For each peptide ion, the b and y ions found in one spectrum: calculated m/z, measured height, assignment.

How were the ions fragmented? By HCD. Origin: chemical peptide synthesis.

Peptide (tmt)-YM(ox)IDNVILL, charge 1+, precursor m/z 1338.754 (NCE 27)
393.234	14	b1
540.269	16	b2
653.353	16	b3
768.380	54	b4
882.423	32	b5
981.491	94	b6
1094.575	100	b7
1207.659	77	b8

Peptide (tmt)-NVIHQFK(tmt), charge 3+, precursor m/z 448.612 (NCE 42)
344.213	75	b1
347.216	4	b4(2+)
376.276	51	y1
411.245	3	b5(2+)
443.282	100	b2
523.344	37	y2
556.366	56	b3
651.403	11	y3
693.424	5	b4
788.462	3	y4

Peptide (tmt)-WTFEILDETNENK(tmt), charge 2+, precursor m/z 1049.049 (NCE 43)
376.276	48	y1
416.250	80	b1
490.319	36	y2
517.297	60	b2
619.361	15	y3
664.366	30	b3
733.404	16	y4
793.408	100	b4
834.452	14	y5
906.492	28	b5
963.494	14	y6
1019.576	8	b6
1078.521	8	y7
1134.603	18	b7
1191.605	7	y8
1263.646	4	b8
1304.690	3	y9

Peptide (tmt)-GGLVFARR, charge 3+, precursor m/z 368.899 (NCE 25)
166.114	2	y2(2+)
175.119	52	y1
201.632	4	y3(2+)
275.166	14	y4(2+)
324.701	6	y5(2+)
331.220	3	y2
344.213	20	b2
402.257	11	y3
409.753	4	y7(2+)
457.297	100	b3
465.790	30	b7(2+)
549.326	18	y4
556.366	45	b4
648.394	1	y5
703.434	7	b5
774.471	4	b6

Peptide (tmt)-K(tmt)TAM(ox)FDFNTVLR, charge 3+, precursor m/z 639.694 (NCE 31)
175.119	78	y1
294.218	22	b1(2+)
344.742	22	b2(2+)
380.260	67	b3(2+)
453.778	33	b4(2+)
584.825	89	b6(2+)
602.362	22	y5
658.360	11	b7(2+)
715.381	33	b8(2+)
749.430	100	y6
765.905	56	b9(2+)
815.439	33	b10(2+)
864.457	33	y7
871.981	22	b11(2+)
1011.526	44	y8

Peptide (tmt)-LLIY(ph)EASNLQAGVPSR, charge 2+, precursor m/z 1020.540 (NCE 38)
175.119	20	y1
262.151	2	y2
343.254	100	b1
359.204	56	y3
456.338	79	b2
458.272	6	y4
471.262	2	y9(2+)
515.294	15	y5
550.296	1	y11(2+)
569.422	37	b3
586.331	15	y6
714.389	9	y7
812.452	11	b4
827.473	7	y8
941.516	17	y9
1012.532	11	b6
1028.548	9	y10
1099.585	17	y11
1213.607	6	b8
1228.628	10	y12
1326.691	4	b9
1471.658	9	y13
1525.786	1	b11
1582.808	2	b12
1584.742	8	y14
1681.876	2	b13
1697.826	8	y15
1865.961	2	b15